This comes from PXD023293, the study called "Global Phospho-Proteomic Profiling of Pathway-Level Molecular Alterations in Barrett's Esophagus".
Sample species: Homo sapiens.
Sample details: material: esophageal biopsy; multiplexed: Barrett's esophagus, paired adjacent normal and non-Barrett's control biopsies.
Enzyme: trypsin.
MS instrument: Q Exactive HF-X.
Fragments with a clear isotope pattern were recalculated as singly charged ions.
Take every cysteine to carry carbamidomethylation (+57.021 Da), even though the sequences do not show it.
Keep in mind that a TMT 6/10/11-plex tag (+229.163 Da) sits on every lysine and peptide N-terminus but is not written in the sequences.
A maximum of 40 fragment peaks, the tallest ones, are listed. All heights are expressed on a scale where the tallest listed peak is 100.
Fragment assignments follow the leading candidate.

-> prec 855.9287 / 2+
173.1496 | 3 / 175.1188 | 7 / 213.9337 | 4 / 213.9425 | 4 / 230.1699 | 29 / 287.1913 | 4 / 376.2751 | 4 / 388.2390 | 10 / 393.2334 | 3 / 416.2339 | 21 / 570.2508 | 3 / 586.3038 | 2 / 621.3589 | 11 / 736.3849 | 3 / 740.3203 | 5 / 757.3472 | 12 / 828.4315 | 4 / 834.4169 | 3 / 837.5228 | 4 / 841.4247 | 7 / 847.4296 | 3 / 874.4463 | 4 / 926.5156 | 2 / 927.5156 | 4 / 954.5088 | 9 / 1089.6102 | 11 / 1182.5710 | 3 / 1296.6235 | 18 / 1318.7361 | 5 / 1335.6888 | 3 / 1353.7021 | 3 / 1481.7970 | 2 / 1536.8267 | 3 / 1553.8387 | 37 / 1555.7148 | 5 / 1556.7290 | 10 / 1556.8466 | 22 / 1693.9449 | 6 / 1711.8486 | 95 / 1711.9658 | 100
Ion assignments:
230.1699: whole tag
416.2339: b2+
757.3472: y7+
388.2390: a2+
954.5088: b8+
175.1188: y1+
841.4247: b7+
740.3203: y7-NH3+
287.1913: b1+
570.2508: y5-NH3+
1182.5710: y12+
926.5156: a8+
586.3038: b4+
Candidate sequences:
1) GEP[+15.9949]GPTGLP[+15.9949]GP[+15.9949]P[+15.9949]GER (moderate)
Observed mass: 1709.843 Da